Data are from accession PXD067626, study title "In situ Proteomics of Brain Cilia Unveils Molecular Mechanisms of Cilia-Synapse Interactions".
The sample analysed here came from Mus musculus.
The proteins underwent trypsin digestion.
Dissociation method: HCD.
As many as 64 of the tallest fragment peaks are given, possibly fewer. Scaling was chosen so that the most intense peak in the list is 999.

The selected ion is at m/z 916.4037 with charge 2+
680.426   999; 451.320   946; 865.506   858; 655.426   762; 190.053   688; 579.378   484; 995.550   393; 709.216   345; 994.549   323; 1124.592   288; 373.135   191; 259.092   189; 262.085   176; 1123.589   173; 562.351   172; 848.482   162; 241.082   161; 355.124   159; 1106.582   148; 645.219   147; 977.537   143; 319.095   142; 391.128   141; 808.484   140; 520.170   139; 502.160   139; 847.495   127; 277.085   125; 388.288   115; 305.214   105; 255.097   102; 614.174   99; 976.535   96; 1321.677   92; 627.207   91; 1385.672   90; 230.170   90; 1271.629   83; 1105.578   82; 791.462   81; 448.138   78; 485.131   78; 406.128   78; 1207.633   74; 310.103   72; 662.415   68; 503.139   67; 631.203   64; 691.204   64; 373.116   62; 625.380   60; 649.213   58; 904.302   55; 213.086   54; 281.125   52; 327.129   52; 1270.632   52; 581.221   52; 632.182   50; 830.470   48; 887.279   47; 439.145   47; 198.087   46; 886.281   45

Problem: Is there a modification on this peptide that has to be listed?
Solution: Yes (acetylation on the N-terminus, oxidation on M1, oxidation on M5 and a TMTpro tag on K12).

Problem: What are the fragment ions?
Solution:
y1: 451.320
y2: 579.378
y3: 680.426
y4: 808.484
y5: 865.506
y6: 994.549
y7: 1123.589
y8: 1270.632
b1: 190.053
b2: 319.095
b3: 448.138
b5: 709.216
y2-NH3: 562.351
y3-H2O: 662.415
y4-NH3: 791.462
y5-H2O: 847.495
y5-NH3: 848.482
y6-H2O: 976.535
y7-H2O: 1105.578
b2-CH4SO: 255.097
b5-CH4SO: 645.219
b5-H2O: 691.204
int(EE-H2O): 241.082
int(EE): 259.092
int(NM[Oxidation]): 262.085
int(M[Oxidation]E): 277.085
int(EEN-H2O): 355.124
int(ENM[Oxidation]-H2O): 373.116
int(EEN): 373.135
int(ENM[Oxidation]): 391.128
int(M[Oxidation]EE): 406.128
int(EENM[Oxidation]): 520.170
intact tag: 305.214
y6 M+1: 995.550

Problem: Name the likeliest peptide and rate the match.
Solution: [Acetyl]-M[Oxidation]EENM[Oxidation]EEGQTQK[TMTpro], 0.99

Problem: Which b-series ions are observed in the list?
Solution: b1, b2, b3 and b5.

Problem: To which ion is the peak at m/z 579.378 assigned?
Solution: The annotation at m/z 579.378 is y2, which stands for the last 2 residues (QK), charge 1+.

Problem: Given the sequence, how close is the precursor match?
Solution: The error is -0.4 ppm relative to the theoretical m/z of 916.4041.

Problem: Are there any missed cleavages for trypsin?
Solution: The peptide contains none.